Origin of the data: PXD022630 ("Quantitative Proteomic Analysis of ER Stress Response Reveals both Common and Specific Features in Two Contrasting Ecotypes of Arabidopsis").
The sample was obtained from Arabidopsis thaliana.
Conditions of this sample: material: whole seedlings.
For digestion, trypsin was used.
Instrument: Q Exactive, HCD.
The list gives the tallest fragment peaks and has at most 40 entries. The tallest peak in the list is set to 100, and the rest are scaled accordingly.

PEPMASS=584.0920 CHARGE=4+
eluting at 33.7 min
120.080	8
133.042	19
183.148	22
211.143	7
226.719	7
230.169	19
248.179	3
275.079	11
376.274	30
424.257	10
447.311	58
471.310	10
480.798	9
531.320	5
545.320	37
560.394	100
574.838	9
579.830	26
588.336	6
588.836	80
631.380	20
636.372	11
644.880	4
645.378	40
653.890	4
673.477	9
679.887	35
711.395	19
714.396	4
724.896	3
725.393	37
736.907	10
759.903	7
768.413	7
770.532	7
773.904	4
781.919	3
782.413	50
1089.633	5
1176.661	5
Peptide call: (tmt)-MK(tmt)ELESIC(cam)NPIIAK(tmt)
Assignment confidence: 99%
Calculated monoisotopic mass: 2332.3467 Da; Mass error: -3.3 ppm; Share of listed intensity explained: 78%; Neutral mass: 2332.339 Da; Residues whose order the peaks leave open: M1-E3
Peaks accounted for:
y3: 560.39
b6++: 588.84
y2: 447.31
b9++: 782.41
b7++: 645.38
b5++: 545.32
b8++: 725.39
y1: 376.27
precursor-NH3++++: 579.83
int(PI-CO): 183.15
cleaved tag: 230.17
imm(C(cam)): 133.04
int(C(cam)N): 275.08
b7-H2O++: 636.37
b3++: 424.26
y4: 673.48
b4++: 480.80
int(PI): 211.14
y5: 770.53
b6: 1176.66
b5: 1089.63
b9-NH3++: 773.90